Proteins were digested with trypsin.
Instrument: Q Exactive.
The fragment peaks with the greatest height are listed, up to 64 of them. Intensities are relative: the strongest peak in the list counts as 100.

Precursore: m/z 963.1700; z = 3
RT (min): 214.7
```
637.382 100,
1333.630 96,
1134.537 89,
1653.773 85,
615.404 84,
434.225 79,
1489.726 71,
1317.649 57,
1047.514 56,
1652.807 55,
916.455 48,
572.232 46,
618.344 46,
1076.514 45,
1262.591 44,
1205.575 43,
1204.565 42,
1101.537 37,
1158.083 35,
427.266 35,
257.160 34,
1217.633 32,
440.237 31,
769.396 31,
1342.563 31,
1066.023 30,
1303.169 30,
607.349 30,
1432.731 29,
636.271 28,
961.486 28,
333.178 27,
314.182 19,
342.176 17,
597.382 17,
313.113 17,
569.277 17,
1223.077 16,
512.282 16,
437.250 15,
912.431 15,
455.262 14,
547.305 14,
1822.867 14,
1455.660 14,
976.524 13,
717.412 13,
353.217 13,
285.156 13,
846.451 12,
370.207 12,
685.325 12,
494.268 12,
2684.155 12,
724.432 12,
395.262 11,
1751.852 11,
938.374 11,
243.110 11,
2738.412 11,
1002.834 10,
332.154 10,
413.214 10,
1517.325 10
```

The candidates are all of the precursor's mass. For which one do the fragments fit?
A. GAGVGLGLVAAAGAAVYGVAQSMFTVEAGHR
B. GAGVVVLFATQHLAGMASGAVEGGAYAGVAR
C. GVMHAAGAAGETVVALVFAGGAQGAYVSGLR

A, peptide GAGVGLGLVAAAGAAVYGVAQSMFTVEAGHR. For the b and y ions, the match counts are 17 for A, 1 for B and 0 for C.

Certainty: 99%
Peak labels:
  257.160 a4
  285.156 b4
  314.182 a5
  342.176 b5
  427.266 a6
  437.250 b6-H2O
  440.237 y4
  455.262 b6
  494.268 b7-H2O
  512.282 b7
  569.277 y5
  607.349 b8-H2O
  724.432 b9
  769.396 y7
  916.455 y8
  1047.514 y9
  1134.537 y10
  1262.591 y11
  1333.630 y12
  1489.726 y14
  1652.807 y15
  1751.852 y16
  1822.867 y17